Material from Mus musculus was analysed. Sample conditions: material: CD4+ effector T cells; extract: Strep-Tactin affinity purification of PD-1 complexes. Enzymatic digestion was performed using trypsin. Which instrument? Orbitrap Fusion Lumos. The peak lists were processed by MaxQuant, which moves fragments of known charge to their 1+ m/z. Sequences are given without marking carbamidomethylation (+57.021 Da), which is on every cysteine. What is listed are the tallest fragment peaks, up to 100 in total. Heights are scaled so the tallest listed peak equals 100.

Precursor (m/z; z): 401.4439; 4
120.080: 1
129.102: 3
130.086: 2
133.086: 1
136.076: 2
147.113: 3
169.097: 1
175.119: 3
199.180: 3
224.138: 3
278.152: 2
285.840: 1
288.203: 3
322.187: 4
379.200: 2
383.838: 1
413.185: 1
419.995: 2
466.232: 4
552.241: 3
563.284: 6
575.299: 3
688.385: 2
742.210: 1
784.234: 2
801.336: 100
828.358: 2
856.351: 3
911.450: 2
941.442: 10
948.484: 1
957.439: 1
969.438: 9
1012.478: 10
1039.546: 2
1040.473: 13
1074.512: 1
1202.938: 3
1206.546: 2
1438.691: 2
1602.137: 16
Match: M[Oxidation]QKEITALAPSTMK + a calcium ion in place of two protons (+37.947 Da) (site open)
Posterior probability: 90%
Other candidates: none
Annotation:
129.10,y1-H2O
130.09,y1-NH3
147.11,y1
278.15,y2
379.20,y3
466.23,y4
563.28,y5
828.36,a7
856.35,b7
941.44,a8
969.44,b8
1012.48,a9
1040.47,b9
1206.55,b11-H2O
1438.69,y13-NH3